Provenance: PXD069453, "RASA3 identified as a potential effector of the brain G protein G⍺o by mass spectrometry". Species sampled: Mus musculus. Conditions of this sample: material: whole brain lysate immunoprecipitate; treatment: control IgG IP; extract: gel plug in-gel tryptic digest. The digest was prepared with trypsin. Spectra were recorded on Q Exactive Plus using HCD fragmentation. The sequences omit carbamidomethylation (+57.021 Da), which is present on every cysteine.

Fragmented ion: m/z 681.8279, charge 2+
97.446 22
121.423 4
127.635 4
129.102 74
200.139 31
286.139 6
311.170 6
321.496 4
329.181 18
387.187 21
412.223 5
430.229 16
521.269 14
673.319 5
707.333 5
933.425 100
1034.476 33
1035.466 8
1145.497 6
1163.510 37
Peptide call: AKETPEADATSSR, probability 90%
Molecular formula: C54H91N17O24; Theoretical neutral mass: 1361.6423 Da; Precursor error: -0.8 ppm; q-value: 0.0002
Peak assignments:
933.425,y9
1163.510,y11
1034.476,y10
200.139,b2
329.181,b3
430.229,b4
521.269,y5
1145.497,y11-H2O
311.170,b3-H2O
707.333,y7
412.223,b4-H2O
673.319,p-NH3++